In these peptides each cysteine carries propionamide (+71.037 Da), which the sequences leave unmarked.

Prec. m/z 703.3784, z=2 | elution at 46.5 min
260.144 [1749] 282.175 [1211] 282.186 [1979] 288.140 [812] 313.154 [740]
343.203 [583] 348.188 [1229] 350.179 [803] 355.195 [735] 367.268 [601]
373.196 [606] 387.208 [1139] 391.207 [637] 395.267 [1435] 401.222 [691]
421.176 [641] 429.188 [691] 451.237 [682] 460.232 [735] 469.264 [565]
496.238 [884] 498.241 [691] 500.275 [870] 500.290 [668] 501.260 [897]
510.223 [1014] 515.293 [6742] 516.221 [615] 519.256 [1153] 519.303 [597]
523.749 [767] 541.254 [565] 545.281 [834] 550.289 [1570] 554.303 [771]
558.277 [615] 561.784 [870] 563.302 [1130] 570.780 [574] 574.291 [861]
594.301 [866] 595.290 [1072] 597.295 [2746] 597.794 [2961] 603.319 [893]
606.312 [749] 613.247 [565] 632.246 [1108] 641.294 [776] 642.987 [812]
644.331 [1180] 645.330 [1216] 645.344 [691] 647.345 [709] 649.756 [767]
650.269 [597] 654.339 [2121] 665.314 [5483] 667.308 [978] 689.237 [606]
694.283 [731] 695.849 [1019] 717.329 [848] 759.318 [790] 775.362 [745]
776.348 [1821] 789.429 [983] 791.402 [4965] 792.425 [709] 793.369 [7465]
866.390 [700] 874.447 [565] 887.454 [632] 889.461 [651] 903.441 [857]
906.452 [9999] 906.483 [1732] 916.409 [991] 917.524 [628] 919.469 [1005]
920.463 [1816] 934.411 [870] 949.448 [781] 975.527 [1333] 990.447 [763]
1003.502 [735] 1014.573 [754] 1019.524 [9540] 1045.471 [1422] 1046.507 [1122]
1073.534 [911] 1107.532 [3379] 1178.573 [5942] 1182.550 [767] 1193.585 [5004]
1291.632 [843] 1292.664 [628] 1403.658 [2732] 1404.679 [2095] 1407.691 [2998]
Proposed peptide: VLCIIQDTTNSK
Confidence in the match: 0.99
Alternative assignments: none in contention
Modified residues: only the fixed ones
Chemical formula: C59H104N16O21S
Calculated monoisotopic mass: 1404.7283 Da
Cleavages seen: 7 of 11
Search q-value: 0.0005
Source protein: Ubiquitin carboxyl-terminal hydrolase 47 (USP47, Q96K76)
Residues: 43-54
Organism: Homo sapiens
Matched peaks: 348.188 (y3) | 387.208 (b3) | 401.222 (internal LCI) | 500.290 (b4) | 550.289 (y5) | 597.295 (y10(2+)) | 597.794 (y10(2+) isotope) | 645.330 (y11-17(2+)) | 665.314 (y6) | 775.362 (y7-18) | 776.348 (y7-17) | 793.369 (y7) | 906.452 (y8) | 1193.585 (y10)

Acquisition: The sample analysed here came from Homo sapiens. The sample: material: cerebral cortex; clinical group: Alzheimer disease; extract: sarkosyl-insoluble fraction. Protease for the digest: trypsin. Acquisition instrument: timsTOF Pro.